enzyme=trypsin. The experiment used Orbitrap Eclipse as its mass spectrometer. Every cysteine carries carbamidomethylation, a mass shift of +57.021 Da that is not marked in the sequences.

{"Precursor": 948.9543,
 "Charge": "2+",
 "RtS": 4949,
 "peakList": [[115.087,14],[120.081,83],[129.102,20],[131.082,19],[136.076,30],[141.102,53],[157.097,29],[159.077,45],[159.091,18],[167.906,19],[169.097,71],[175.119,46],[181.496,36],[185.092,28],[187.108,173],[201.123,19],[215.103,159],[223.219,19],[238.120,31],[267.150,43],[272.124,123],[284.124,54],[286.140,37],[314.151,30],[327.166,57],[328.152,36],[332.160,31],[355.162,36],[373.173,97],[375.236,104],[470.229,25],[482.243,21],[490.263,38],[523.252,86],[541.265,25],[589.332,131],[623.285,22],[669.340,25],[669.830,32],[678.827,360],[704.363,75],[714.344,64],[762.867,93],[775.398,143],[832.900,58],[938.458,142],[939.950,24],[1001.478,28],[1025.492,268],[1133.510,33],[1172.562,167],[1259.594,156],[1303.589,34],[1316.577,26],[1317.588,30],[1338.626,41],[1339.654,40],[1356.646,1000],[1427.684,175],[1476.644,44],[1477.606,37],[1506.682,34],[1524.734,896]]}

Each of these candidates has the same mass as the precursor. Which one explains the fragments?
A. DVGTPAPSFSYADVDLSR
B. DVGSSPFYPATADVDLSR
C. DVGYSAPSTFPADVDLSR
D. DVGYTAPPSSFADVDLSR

A, DVGTPAPSFSYADVDLSR. Looking at matched b and y ions, we get 21 for A, 8 for B, 8 for C and 8 for D.

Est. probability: 99%
Peak annotations: 120.08 -> imm F, 129.10 -> int. VG-CO, 131.08 -> int. GT-CO, 136.08 -> imm Y, 141.10 -> int. PA-CO, 157.10 -> int. VG, 159.08 -> int. GT, 169.10 -> int. PA, 175.12 -> y1, 185.09 -> int. PS, 187.11 -> a2, 201.12 -> int. LS, 215.10 -> b2, 272.12 -> b3, 286.14 -> int. ADV, 314.15 -> int. PSF-H2O, 327.17 -> int. GTPA, 332.16 -> int. PSF, 355.16 -> b4-H2O, 373.17 -> b4, 375.24 -> y3, 470.23 -> b5, 490.26 -> y4, 523.25 -> b6-H2O, 541.27 -> b6, 589.33 -> y5, 678.83 -> y12(2+), 704.36 -> y6, 714.34 -> y13(2+), 762.87 -> y14(2+), 775.40 -> y7, 832.90 -> y16-H2O(2+), 938.46 -> y8, 939.95 -> precursor-H2O(2+), 1025.49 -> y9, 1172.56 -> y10, 1259.59 -> y11, 1338.63 -> y12-H2O, 1356.65 -> y12, 1427.68 -> y13, 1524.73 -> y14